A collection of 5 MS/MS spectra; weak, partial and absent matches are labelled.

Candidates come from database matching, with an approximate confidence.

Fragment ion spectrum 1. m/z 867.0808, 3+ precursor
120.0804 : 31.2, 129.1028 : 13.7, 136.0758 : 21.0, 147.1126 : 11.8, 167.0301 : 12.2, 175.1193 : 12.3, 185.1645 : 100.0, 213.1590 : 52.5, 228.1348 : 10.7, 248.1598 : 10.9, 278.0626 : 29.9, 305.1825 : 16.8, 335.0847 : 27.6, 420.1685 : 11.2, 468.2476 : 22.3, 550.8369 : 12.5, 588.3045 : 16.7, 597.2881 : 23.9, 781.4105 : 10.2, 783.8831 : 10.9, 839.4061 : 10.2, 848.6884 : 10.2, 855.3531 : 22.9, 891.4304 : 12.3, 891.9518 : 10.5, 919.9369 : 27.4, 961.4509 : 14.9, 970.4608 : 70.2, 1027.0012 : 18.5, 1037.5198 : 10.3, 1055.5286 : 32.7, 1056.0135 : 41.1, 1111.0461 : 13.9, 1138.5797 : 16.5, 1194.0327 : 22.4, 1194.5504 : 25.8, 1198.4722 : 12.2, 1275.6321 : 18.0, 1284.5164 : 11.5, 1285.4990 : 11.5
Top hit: VIC[Methylthio]QGITGSQGSFHTQQAIEYGTK
Match confidence: 99%
Calculated mass: 2598.2207 Da
Precursor error: -0.0 ppm
Share of listed intensity explained: 75%
Fragment matches:
120.0804 : 31.2 <imm(F)>, 129.1028 : 13.7 <y1-H2O>, 136.0758 : 21.0 <imm(Y)>, 147.1126 : 11.8 <y1>, 167.0301 : 12.2 <?>, 175.1193 : 12.3 <?>, 185.1645 : 100.0 <a2>, 213.1590 : 52.5 <b2>, 228.1348 : 10.7 <?>, 248.1598 : 10.9 <y2>, 278.0626 : 29.9 <internal-C[Methylthio]Q>, 305.1825 : 16.8 <y3>, 335.0847 : 27.6 <internal-C[Methylthio]QG>, 420.1685 : 11.2 <?>, 468.2476 : 22.3 <y4>, 550.8369 : 12.5 <?>, 588.3045 : 16.7 <?>, 597.2881 : 23.9 <y5>, 781.4105 : 10.2 <y7>, 783.8831 : 10.9 <y14++>, 839.4061 : 10.2 <y15-NH3++>, 848.6884 : 10.2 <?>, 855.3531 : 22.9 <?>, 891.4304 : 12.3 <y16++>, 891.9518 : 10.5 <?>, 919.9369 : 27.4 <y17++>, 961.4509 : 14.9 <y18-H2O++>, 970.4608 : 70.2 <y18++>, 1027.0012 : 18.5 <y19++>, 1037.5198 : 10.3 <y9>, 1055.5286 : 32.7 <y20++>, 1056.0135 : 41.1 <?>, 1111.0461 : 13.9 <y21-NH3++>, 1138.5797 : 16.5 <y10>, 1194.0327 : 22.4 <y22++>, 1194.5504 : 25.8 <?>, 1198.4722 : 12.2 <?>, 1275.6321 : 18.0 <y11>, 1284.5164 : 11.5 <?>, 1285.4990 : 11.5 <?>

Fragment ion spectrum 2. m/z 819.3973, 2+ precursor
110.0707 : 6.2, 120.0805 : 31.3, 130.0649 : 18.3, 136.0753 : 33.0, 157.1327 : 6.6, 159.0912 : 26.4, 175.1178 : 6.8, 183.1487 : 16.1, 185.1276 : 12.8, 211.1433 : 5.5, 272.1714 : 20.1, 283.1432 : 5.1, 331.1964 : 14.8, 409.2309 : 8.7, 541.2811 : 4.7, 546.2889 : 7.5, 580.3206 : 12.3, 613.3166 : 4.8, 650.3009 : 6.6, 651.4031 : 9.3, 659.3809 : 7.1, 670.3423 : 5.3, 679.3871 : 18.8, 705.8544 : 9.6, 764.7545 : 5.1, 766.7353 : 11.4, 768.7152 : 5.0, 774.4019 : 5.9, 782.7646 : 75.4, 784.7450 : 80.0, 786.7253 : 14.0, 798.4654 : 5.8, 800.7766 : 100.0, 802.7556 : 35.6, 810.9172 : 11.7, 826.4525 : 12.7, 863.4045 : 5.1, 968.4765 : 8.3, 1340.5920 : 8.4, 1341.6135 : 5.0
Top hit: LALGGTC[Methylthio]LNVGC[Methylthio]IPSK
Match confidence: 90%
Calculated mass: 1636.7809 Da
Precursor error: -0.5 ppm
Share of listed intensity explained: 8%
Fragment matches:
110.0707 : 6.2 <?>, 120.0805 : 31.3 <?>, 130.0649 : 18.3 <?>, 136.0753 : 33.0 <?>, 157.1327 : 6.6 <a2>, 159.0912 : 26.4 <?>, 175.1178 : 6.8 <?>, 183.1487 : 16.1 <?>, 185.1276 : 12.8 <b2>, 211.1433 : 5.5 <?>, 272.1714 : 20.1 <?>, 283.1432 : 5.1 <?>, 331.1964 : 14.8 <y3>, 409.2309 : 8.7 <?>, 541.2811 : 4.7 <?>, 546.2889 : 7.5 <?>, 580.3206 : 12.3 <?>, 613.3166 : 4.8 <?>, 650.3009 : 6.6 <y6>, 651.4031 : 9.3 <?>, 659.3809 : 7.1 <?>, 670.3423 : 5.3 <?>, 679.3871 : 18.8 <?>, 705.8544 : 9.6 <?>, 764.7545 : 5.1 <?>, 766.7353 : 11.4 <?>, 768.7152 : 5.0 <?>, 774.4019 : 5.9 <?>, 782.7646 : 75.4 <?>, 784.7450 : 80.0 <?>, 786.7253 : 14.0 <?>, 798.4654 : 5.8 <?>, 800.7766 : 100.0 <?>, 802.7556 : 35.6 <?>, 810.9172 : 11.7 <?>, 826.4525 : 12.7 <?>, 863.4045 : 5.1 <y8>, 968.4765 : 8.3 <?>, 1340.5920 : 8.4 <y13>, 1341.6135 : 5.0 <?>

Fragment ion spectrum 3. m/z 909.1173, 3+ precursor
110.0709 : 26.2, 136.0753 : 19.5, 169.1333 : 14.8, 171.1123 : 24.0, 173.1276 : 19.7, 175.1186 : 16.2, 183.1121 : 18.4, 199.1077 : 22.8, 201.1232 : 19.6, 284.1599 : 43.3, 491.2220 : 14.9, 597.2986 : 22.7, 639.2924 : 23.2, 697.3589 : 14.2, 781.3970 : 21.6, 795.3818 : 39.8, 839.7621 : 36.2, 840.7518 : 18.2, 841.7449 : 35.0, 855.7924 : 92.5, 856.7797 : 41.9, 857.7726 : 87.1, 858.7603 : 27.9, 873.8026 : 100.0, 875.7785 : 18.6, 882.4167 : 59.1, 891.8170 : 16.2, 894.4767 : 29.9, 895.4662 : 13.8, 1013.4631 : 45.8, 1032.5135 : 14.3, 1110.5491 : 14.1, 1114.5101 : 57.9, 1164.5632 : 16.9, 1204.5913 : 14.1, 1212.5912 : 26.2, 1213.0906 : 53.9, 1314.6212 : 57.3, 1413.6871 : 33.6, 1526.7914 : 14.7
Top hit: LSTPTYGDLNHLVSLTMSGVTTC[Methylthio]LR
Match confidence: 90%
Calculated mass: 2724.3285 Da
Precursor error: +0.6 ppm
Share of listed intensity explained: 48%
Fragment matches:
110.0709 : 26.2 <imm(H)>, 136.0753 : 19.5 <imm(Y)>, 169.1333 : 14.8 <?>, 171.1123 : 24.0 <internal-TP-CO>, 173.1276 : 19.7 <a2>, 175.1186 : 16.2 <y1>, 183.1121 : 18.4 <b2-H2O>, 199.1077 : 22.8 <internal-TP>, 201.1232 : 19.6 <b2>, 284.1599 : 43.3 <b3-H2O>, 491.2220 : 14.9 <?>, 597.2986 : 22.7 <?>, 639.2924 : 23.2 <y5>, 697.3589 : 14.2 <b13-H2O++>, 781.3970 : 21.6 <?>, 795.3818 : 39.8 <y7>, 839.7621 : 36.2 <?>, 840.7518 : 18.2 <?>, 841.7449 : 35.0 <?>, 855.7924 : 92.5 <?>, 856.7797 : 41.9 <?>, 857.7726 : 87.1 <?>, 858.7603 : 27.9 <?>, 873.8026 : 100.0 <?>, 875.7785 : 18.6 <?>, 882.4167 : 59.1 <y8>, 891.8170 : 16.2 <?>, 894.4767 : 29.9 <?>, 895.4662 : 13.8 <?>, 1013.4631 : 45.8 <y9>, 1032.5135 : 14.3 <?>, 1110.5491 : 14.1 <?>, 1114.5101 : 57.9 <y10>, 1164.5632 : 16.9 <?>, 1204.5913 : 14.1 <?>, 1212.5912 : 26.2 <y22++>, 1213.0906 : 53.9 <y22++ isotope>, 1314.6212 : 57.3 <y12>, 1413.6871 : 33.6 <y13>, 1526.7914 : 14.7 <?>

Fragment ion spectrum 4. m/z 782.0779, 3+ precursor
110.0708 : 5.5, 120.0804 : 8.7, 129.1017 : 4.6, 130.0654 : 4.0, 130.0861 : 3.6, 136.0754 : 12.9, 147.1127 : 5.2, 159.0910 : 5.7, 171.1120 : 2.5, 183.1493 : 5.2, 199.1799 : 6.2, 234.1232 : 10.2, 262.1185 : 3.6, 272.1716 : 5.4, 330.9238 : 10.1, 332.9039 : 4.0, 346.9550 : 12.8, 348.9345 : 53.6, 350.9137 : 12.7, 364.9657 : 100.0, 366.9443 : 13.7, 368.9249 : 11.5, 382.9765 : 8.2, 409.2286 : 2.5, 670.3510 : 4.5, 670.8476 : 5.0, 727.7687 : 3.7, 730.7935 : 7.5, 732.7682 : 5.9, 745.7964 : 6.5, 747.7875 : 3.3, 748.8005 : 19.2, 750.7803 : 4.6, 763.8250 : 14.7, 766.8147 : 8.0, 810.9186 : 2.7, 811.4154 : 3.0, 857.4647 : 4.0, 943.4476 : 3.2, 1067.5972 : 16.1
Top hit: NFYGGNGIVGAQVPLGAGVAFAHK
Match confidence: 60%
Fragment matches:
110.0708 : 5.5 <imm(H)>, 120.0804 : 8.7 <imm(F)>, 129.1017 : 4.6 <y1-H2O>, 130.0654 : 4.0 <?>, 130.0861 : 3.6 <y1-NH3>, 136.0754 : 12.9 <imm(Y)>, 147.1127 : 5.2 <y1>, 159.0910 : 5.7 <?>, 171.1120 : 2.5 <?>, 183.1493 : 5.2 <?>, 199.1799 : 6.2 <?>, 234.1232 : 10.2 <a2>, 262.1185 : 3.6 <b2>, 272.1716 : 5.4 <?>, 330.9238 : 10.1 <?>, 332.9039 : 4.0 <?>, 346.9550 : 12.8 <?>, 348.9345 : 53.6 <?>, 350.9137 : 12.7 <?>, 364.9657 : 100.0 <?>, 366.9443 : 13.7 <?>, 368.9249 : 11.5 <?>, 382.9765 : 8.2 <?>, 409.2286 : 2.5 <?>, 670.3510 : 4.5 <?>, 670.8476 : 5.0 <?>, 727.7687 : 3.7 <?>, 730.7935 : 7.5 <?>, 732.7682 : 5.9 <?>, 745.7964 : 6.5 <?>, 747.7875 : 3.3 <?>, 748.8005 : 19.2 <?>, 750.7803 : 4.6 <?>, 763.8250 : 14.7 <?>, 766.8147 : 8.0 <?>, 810.9186 : 2.7 <?>, 811.4154 : 3.0 <?>, 857.4647 : 4.0 <y9>, 943.4476 : 3.2 <?>, 1067.5972 : 16.1 <y11>

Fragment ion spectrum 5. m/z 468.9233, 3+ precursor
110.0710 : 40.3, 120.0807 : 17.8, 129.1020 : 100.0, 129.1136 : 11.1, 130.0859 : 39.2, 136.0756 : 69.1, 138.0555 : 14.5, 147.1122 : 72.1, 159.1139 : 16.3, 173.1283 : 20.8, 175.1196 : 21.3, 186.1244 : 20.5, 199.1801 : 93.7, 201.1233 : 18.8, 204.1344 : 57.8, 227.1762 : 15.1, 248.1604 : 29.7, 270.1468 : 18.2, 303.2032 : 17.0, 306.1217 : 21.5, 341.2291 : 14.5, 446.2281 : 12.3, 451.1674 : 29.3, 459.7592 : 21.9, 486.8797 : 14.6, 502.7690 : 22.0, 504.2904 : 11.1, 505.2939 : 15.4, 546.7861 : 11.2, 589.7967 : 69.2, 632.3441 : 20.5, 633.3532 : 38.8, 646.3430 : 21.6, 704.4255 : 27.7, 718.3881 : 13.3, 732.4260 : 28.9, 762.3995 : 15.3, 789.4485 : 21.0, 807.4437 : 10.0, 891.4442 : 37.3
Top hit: IISSIEQKEETK
Match confidence: 95%
Calculated mass: 1403.7508 Da
Precursor error: -1.9 ppm
Share of listed intensity explained: 45%
Fragment matches:
110.0710 : 40.3 <?>, 120.0807 : 17.8 <?>, 129.1020 : 100.0 <y1-H2O>, 129.1136 : 11.1 <?>, 130.0859 : 39.2 <y1-NH3>, 136.0756 : 69.1 <?>, 138.0555 : 14.5 <?>, 147.1122 : 72.1 <y1>, 159.1139 : 16.3 <?>, 173.1283 : 20.8 <?>, 175.1196 : 21.3 <?>, 186.1244 : 20.5 <?>, 199.1801 : 93.7 <a2>, 201.1233 : 18.8 <?>, 204.1344 : 57.8 <?>, 227.1762 : 15.1 <b2>, 248.1604 : 29.7 <y2>, 270.1468 : 18.2 <?>, 303.2032 : 17.0 <?>, 306.1217 : 21.5 <?>, 341.2291 : 14.5 <?>, 446.2281 : 12.3 <y7++>, 451.1674 : 29.3 <?>, 459.7592 : 21.9 <?>, 486.8797 : 14.6 <?>, 502.7690 : 22.0 <y8++>, 504.2904 : 11.1 <?>, 505.2939 : 15.4 <?>, 546.7861 : 11.2 <?>, 589.7967 : 69.2 <y10++>, 632.3441 : 20.5 <?>, 633.3532 : 38.8 <?>, 646.3430 : 21.6 <y11++>, 704.4255 : 27.7 <?>, 718.3881 : 13.3 <?>, 732.4260 : 28.9 <?>, 762.3995 : 15.3 <y6>, 789.4485 : 21.0 <?>, 807.4437 : 10.0 <?>, 891.4442 : 37.3 <y7>

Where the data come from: The protein sample was treated with trypsin for digestion. MS2 spectra: HCD, acquired on Orbitrap Exploris 480.